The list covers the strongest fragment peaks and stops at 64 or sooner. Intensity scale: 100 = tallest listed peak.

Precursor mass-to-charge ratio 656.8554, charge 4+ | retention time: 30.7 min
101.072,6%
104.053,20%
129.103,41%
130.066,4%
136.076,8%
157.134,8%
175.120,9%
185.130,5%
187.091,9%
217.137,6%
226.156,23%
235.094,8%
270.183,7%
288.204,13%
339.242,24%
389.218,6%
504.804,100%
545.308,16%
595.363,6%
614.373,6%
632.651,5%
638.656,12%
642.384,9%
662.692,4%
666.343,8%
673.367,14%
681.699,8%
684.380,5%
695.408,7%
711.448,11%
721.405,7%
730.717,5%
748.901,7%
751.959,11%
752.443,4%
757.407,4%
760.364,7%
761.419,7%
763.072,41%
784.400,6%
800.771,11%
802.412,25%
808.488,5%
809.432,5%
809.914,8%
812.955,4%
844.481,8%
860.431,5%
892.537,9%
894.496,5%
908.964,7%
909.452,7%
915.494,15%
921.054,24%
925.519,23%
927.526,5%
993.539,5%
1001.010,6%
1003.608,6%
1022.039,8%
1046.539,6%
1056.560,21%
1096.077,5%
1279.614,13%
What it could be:
* KVALALDPPTVEEQTADWERLSR (0.60)
* other (0.40)
Peak identities:
ion	m/z
y1 +R	175.120
y12^2+	760.364
y13^2+ +V	809.914
y14^2+ +T	860.431
y15^2+ +P	908.964
y16^3+ +P	638.656
b7	711.448
b8 +P	808.488
y5-H2O	642.384
b13-H2O^2+	673.367
Q immonium	101.072
Another precursor seems to contribute: ALDKLTPWMIEQGVNAGK/3 at m/z 657.69, with b2 185.130, y4 389.218, y6 545.308, y8 802.412, y9 915.494, b8 925.519, y10 1046.539, b9 1056.560

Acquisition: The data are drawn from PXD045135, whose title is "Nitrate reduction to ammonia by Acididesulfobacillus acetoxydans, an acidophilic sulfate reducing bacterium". Sample from Acididesulfobacillus acetoxydans. The sample: strain: DSM 29876; material: cells; medium: anoxic basal medium with glycerol and yeast extract; time: mid-exponential phase; treatment: sulfate as electron acceptor (20 mM sulfate). Cleaved with trypsin. Acquisition details: instrument Orbitrap Exploris 480, fragmentation HCD.